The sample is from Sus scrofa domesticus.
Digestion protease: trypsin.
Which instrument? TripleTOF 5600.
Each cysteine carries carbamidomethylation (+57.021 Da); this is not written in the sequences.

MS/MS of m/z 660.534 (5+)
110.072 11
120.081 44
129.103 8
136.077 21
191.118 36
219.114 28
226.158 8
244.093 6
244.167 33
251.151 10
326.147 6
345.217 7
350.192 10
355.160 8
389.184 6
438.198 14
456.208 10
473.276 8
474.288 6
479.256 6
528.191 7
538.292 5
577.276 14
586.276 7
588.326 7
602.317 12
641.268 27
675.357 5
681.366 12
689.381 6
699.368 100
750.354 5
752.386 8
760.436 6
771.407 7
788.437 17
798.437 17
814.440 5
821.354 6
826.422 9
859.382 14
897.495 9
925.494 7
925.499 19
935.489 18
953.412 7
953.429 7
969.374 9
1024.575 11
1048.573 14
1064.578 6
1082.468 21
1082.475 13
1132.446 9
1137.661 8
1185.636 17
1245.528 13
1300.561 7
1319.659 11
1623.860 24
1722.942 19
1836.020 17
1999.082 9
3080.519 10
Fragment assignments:
  110.072 imm H
  120.081 imm F
  129.103 y1-H2O
  136.077 imm Y
  191.118 a2
  219.114 b2
  244.093 NE internal
  244.167 y2
  251.151 HI internal
  326.147 TSH internal
  345.217 y3
  350.192 y7 2+
  355.160 PEGA internal
  389.184 LM[+15.9949]Q internal
  456.208 PEGAT internal
  473.276 y5
  479.256 y13 3+
  528.191 M[+15.9949]QHD internal
  602.317 y6
  681.366 y7-H2O
  699.368 y7
  798.437 y8
  859.382 b7
  935.489 y9
  1048.573 y10
  1064.578 y19 2+
  1185.636 y11
  1300.561 b11
  1623.860 y15
  1722.942 y16
  1836.020 y17
  1999.082 y18
  3080.519 y27
Sequence: AFLM[+15.9949]QHDPTNEYLVTSHIHLHVPEGATPK (very high, 99%)
PTMs: oxidation on M4
Formula: C148H224N40O44S
Theoretical neutral mass: 3297.6241 Da
Bonds covered: 17 of 28
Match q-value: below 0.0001
Protein: Lon protease homolog, mitochondrial (LONP1, I3L7T4)
Position in protein: 824-852
Species: Sus scrofa